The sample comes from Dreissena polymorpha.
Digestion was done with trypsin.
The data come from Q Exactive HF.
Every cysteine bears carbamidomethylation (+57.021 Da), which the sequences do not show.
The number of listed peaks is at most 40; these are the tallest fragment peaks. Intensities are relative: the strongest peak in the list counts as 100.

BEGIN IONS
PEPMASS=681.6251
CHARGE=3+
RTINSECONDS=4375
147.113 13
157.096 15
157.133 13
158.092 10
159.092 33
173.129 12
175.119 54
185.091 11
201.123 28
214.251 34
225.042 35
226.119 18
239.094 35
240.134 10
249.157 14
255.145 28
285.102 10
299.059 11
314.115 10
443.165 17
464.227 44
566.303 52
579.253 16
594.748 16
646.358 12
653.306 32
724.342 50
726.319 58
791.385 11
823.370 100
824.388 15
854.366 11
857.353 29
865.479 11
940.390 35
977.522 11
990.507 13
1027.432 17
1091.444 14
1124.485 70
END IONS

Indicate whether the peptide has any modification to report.
Yes, it has oxidation on M2 and oxidation on M11.

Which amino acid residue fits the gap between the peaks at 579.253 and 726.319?
Measured gap 147.066 versus residue mass 147.068: a match to phenylalanine (F).

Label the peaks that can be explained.
| m/z | ion |
|---|---|
| 158.092 | y_1-NH3 |
| 175.119 | y_1 |
| 285.102 | b_2 |
| 443.165 | b_4 |
| 464.227 | y_4 |
| 579.253 | y_5 |
| 594.748 | y_10^2 |
| 653.306 | b_6 |
| 724.342 | b_7 |
| 726.319 | y_6 |
| 791.385 | b_8-CH4SO |
| 857.353 | y_7 |
| 1027.432 | y_9-CH4SO |
| 1091.444 | y_9 |
| 1124.485 | y_10-CH4SO |

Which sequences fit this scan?
1) HM(ox)ASPLAMPSM(ox)MFDSMAR: 85%
2) HM(ox)ASPLAMPSMM(ox)FDSMAR: 10%
The doubt is over which residue is modified.

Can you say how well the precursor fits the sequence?
By calculation the m/z is 681.6257, which means an error of -0.9 ppm.